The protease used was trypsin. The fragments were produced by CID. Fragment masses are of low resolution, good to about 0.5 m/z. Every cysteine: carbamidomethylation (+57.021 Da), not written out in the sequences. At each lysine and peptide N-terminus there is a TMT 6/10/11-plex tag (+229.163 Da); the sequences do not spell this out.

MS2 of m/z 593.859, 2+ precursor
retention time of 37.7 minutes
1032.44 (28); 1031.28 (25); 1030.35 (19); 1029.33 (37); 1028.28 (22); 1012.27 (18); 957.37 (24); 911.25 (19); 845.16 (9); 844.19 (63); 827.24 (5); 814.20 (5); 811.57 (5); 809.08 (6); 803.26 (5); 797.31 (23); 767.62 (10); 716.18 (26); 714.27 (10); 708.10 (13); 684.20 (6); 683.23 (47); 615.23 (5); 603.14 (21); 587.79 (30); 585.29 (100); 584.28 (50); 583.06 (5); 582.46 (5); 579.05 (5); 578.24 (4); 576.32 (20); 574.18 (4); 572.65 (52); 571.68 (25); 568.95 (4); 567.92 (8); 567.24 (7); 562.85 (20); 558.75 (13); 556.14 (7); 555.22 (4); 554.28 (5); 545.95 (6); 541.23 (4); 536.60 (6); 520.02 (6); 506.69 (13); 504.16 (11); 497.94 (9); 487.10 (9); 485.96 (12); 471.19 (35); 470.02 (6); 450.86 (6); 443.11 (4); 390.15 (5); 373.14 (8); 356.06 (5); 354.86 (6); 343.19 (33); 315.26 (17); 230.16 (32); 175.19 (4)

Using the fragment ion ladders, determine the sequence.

A neutral mass of 1185.703 Da follows from the precursor at m/z 593.859 with charge 2+.

y fragments, read from the C-terminus, starting with one water and one proton (19.018):
y 390.15: +371.13 = an unread stretch
y 504.16: +114.01 = N
y 603.14: +98.98 = V
y 716.18: +113.04 = L/I
y 844.19: +128.01 = Q
Difference between MH+ and the last y ion: 342.52 = L/I with the terminal +229.16

b series, reading in from the N-terminus, initial value a proton (1.007):
b1 343.19: +342.18 = L/I with the terminal +229.16
b2 471.19: +128.00 = Q
b3 584.28: +113.09 = L/I
b4 683.23: +98.95 = V
b5 797.31: +114.08 = N
b6 911.25: +113.94 = N
b7 1012.27: +101.02 = T
What remains between the final b ion and the whole peptide (MH+, less water)? 156.43 = R

The matching peptide is LQIVNNTR; 1185.703 Da is its calculated mass. The ladders do not distinguish L from I.

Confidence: 99%
Assigned peaks: y_3 at 390.15; y_4 at 504.16; y_5 at 603.14; y_6 at 716.18; y_7 at 844.19; b_1 at 343.19; b_2 at 471.19; b_3 at 584.28; b_4 at 683.23; b_5 at 797.31; b_6 at 911.25; b_7 at 1012.27; y_3-NH3 at 373.14; y_4-H2O at 485.96; y_7-NH3 at 827.24; b_3-NH3 at 567.24; a_1 at 315.26; a_2 at 443.11; a_3 at 556.14; b_4+i at 684.20; y_7+i at 845.16